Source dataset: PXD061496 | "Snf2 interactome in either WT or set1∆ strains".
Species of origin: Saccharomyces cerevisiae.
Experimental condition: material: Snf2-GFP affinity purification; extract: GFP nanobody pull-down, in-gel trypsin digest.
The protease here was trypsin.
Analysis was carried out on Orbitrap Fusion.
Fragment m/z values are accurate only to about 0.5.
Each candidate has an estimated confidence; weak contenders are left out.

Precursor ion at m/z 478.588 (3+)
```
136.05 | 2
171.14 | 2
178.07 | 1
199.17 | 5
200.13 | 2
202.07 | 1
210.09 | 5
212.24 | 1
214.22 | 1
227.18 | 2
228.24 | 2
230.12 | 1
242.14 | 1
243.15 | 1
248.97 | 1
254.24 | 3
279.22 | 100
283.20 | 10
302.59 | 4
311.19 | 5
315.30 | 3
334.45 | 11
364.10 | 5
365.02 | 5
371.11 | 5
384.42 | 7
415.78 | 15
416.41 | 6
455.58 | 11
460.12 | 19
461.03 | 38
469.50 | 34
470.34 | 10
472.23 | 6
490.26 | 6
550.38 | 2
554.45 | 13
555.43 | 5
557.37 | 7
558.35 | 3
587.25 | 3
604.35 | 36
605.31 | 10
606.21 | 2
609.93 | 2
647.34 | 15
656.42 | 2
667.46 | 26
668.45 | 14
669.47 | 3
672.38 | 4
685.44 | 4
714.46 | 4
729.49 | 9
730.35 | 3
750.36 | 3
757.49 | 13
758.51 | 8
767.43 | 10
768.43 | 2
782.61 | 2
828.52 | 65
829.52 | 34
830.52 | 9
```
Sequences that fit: {"[+57.0215]-RLLNLYNDNNK": "70%"}
What each peak is:
y5 604.35
b5 667.46
b6++ 415.78
b5 isotope 668.45
y9++ or b4 554.45
b5++ 334.45
y5 isotope 605.31
y6 767.43
y6++ 384.42
y4 490.26
y4-H2O 472.23
y6-NH3 750.36
immonium Y 136.05
y6 isotope 768.43
b1 214.22